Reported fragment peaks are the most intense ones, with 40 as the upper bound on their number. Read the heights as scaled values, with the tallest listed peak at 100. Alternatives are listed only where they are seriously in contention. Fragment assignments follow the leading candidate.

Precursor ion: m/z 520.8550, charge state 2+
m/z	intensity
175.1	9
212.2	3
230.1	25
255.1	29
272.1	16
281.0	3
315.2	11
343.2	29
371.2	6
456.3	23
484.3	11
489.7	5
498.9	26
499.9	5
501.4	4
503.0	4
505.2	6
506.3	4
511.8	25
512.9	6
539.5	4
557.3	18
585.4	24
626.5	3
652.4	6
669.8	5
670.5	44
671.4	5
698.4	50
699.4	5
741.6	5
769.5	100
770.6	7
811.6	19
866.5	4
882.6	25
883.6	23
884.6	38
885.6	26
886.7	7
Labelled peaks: y1 (175.1); y2 (272.1); y3 (371.2); y4 (484.3); y5 (585.4); y6 (698.4); b1 (343.2); b2 (456.3); b3 (557.3); b4 (670.5); b5 (769.5); b6 (866.5); y2-NH3 (255.1); b3-H2O (539.5); b4-H2O (652.4); a1 (315.2); a5 (741.6); prec-H2O++ (511.8); b4 isotope (671.4); y6 isotope (699.4); b5 isotope (770.6)
Best candidate: [TMT6plex]-LLTLVPR [99%]
Modified residues: a TMT 6/10/11-plex tag on the N-terminus
Chemical formula: C46[13C]4H90N11[15N]O11
Share of listed intensity explained: 64%
Backbone bonds with an ion: 6 of 6
Protein: Pulmonary surfactant-associated protein B (SFTPB, P07988)

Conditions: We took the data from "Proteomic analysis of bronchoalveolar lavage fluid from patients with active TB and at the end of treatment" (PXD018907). The specimen is from Homo sapiens. Sample details: material: bronchoalveolar lavage fluid supernatant; mixed groups: active TB pretreatment and end of treatment in one TMT set; extract: albumin and IgG depleted, C18 StageTip fractionated peptides; fraction: fraction 8. Digestion: trypsin. Instrument = Orbitrap Fusion Lumos; fragmentation = CID. Expect fragment mass errors of up to 0.5 m/z.